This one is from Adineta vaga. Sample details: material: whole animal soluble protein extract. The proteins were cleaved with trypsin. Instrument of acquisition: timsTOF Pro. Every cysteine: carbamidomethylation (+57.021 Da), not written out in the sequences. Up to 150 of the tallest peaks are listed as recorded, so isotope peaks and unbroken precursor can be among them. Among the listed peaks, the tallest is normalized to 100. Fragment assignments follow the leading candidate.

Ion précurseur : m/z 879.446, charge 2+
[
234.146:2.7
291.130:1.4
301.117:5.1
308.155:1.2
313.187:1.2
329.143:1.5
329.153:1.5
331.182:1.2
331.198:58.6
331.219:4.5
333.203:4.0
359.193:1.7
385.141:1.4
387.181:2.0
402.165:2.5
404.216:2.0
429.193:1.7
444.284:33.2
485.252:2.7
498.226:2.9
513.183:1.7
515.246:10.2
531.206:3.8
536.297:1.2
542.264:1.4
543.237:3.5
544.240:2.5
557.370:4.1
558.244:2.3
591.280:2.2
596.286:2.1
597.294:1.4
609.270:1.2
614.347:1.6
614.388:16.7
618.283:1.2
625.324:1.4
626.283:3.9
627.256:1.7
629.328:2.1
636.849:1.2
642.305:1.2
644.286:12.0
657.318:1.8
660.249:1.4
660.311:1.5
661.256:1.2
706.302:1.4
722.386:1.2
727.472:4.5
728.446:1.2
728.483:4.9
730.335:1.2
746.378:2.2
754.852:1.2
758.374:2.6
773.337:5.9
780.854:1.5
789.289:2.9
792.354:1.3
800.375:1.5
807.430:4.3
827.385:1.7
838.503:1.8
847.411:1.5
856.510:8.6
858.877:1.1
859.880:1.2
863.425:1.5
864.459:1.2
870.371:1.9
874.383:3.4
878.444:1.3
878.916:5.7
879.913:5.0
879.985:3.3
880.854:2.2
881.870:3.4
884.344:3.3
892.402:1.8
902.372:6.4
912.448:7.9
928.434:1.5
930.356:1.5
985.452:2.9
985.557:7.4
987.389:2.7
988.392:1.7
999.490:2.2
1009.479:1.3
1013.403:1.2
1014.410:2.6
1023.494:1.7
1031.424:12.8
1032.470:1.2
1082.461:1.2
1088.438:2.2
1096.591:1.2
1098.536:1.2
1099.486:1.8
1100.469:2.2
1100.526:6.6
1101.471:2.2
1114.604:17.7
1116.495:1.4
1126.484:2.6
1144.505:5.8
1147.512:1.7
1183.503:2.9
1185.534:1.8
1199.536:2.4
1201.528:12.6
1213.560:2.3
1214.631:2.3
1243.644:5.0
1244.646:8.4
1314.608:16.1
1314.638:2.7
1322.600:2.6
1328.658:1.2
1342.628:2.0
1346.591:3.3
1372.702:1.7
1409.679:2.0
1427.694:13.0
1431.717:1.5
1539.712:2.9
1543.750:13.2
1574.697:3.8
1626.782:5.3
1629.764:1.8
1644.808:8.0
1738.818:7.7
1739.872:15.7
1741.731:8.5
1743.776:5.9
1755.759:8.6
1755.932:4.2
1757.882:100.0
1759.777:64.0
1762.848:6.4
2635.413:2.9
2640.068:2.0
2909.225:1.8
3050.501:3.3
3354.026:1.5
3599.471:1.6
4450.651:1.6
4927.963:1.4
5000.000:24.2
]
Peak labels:
y2 +SK	234.15
y3 +P	331.20
y4 +I	444.28
y5 +I	557.37
y6 +G	614.39
y7 +L	727.47
y8 +E	856.51
y9 +E	985.56
y10 +E	1114.60
y11 +E	1243.64
y14 +DGQ	1543.75
y15 +T	1644.81
b4	387.18
b5 +Q	515.25
b6 +E	644.29
b7 +E	773.34
b8 +E	902.37
b9 +E	1031.42
b10 +L	1144.51
b11 +G	1201.53
b12 +I	1314.61
b13 +I	1427.69
y3-H2O	313.19
y8-H2O	838.50
y10-H2O	1096.59
y15-H2O	1626.78
b5-NH3	498.23
b6-H2O	626.28
b6-NH3	627.26
b9-H2O	1013.40
b9-NH3	1014.41
b10-H2O	1126.48
b11-H2O	1183.50
b13-H2O	1409.68
a4	359.19
a8	874.38
precursor	1757.88
DGQ internal	301.12
TDGQ internal	402.17
Peptide call: ITDGQEEEELGIIPSK
Estimated probability: 99%
Modifications: none | Chemical formula: C75H124N18O30 | Theoretical neutral mass: 1756.8731 Da | Share of listed intensity explained: 53% | Backbone bonds with an ion: 13 of 15